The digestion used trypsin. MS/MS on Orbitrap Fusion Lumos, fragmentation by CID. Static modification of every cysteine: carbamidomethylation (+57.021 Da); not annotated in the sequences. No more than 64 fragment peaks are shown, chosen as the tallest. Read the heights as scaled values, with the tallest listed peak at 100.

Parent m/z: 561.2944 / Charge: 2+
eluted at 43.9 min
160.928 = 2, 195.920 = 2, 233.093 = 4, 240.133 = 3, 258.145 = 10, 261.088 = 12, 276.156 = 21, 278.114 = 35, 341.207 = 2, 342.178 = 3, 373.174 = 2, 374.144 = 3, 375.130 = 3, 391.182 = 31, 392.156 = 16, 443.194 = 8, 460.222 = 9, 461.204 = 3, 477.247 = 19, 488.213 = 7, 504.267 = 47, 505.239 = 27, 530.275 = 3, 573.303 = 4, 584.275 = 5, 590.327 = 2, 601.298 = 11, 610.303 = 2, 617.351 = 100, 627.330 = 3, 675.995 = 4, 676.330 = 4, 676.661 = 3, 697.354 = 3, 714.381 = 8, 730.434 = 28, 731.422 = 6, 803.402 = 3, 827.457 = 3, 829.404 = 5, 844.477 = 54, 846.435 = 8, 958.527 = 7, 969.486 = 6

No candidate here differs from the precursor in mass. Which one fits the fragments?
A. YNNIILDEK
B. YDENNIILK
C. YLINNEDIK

Answer: A

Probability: 0.99
Peak assignments: y2-H2O = 258.15 | b2-NH3 = 261.09 | y2 = 276.16 | b2 = 278.11 | internal NNI = 342.18 | y3-H2O = 373.17 | b3-H2O = 374.14 | b3-NH3 = 375.13 | y3 = 391.18 | b3 = 392.16 | a4 = 477.25 | b4-NH3 = 488.21 | y4 = 504.27 | b4 = 505.24 | b5-NH3 = 601.30 | y5 = 617.35 | b6-NH3 = 714.38 | y6 = 730.43 | y7-NH3 = 827.46 | b7-NH3 = 829.40 | y7 = 844.48 | b7 = 846.44 | y8 = 958.53